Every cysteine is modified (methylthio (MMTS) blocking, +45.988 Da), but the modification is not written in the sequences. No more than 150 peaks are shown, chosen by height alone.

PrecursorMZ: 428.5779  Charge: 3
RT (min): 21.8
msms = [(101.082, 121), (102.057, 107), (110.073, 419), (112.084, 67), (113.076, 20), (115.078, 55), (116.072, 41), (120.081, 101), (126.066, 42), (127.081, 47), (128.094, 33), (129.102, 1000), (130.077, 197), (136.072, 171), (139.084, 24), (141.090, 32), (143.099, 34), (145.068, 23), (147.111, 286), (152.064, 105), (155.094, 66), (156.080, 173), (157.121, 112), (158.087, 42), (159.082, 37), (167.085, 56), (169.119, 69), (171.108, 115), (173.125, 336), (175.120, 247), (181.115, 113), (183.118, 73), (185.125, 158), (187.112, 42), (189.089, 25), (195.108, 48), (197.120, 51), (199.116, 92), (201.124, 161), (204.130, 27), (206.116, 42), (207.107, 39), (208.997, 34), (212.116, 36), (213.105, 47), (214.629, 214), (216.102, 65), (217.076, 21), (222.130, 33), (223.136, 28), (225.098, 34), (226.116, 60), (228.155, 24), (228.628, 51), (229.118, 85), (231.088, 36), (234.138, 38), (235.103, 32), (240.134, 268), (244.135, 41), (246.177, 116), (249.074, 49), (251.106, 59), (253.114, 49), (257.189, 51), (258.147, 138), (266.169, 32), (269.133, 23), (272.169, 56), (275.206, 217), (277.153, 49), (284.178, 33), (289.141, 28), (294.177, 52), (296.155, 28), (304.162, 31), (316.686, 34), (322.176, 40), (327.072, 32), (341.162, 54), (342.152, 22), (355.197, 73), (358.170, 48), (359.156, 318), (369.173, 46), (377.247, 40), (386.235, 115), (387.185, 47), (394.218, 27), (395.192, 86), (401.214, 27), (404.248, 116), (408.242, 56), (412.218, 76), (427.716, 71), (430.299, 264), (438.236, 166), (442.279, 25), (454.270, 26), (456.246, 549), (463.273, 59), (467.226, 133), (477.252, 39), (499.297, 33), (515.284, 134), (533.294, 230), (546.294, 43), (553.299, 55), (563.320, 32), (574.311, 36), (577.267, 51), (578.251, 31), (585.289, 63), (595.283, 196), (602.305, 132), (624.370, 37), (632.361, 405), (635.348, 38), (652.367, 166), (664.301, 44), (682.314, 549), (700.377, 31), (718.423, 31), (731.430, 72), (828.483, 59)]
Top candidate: KETPPVVEEKK
ID confidence: 99%
Modified residues: none | Formula: C57H98N14O19 | Calculated monoisotopic mass: 1282.7133 Da | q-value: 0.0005 | Observed mass: 1282.712 Da | Residues the ladder does not order: K1-E2
Ion assignments: 129.102: y1-H2O | 147.111: y1 | 228.628: b4++ | 240.134: b2-H2O | 258.147: b2 | 275.206: y2 | 277.153: b5++ | 316.686: y5++ | 386.235: y3-H2O | 387.185: EEK internal | 404.248: y3 | 438.236: b4-H2O | 454.270: y8-H2O++ | 456.246: b4 | 463.273: y8++ | 515.284: y4-H2O | 533.294: y4 | 553.299: b5 | 624.370: a6 | 632.361: y5 | 635.348: b6-NH3 | 652.367: b6 | 731.430: y6 | 828.483: y7

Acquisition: Taxonomy: Solanum tuberosum. The study compares tuber proteomes of potato cultivars and diploid Solanum hybrid clones that are highly resistant or susceptible to the soft-rot bacterium Dickeya solani. Tubers were wounded and inoculated with bacteria, mock-inoculated with water, or left intact, and sampled 8 hours later for label-free proteomics. Digestion protease: trypsin. What were the spectra measured on? Q Exactive.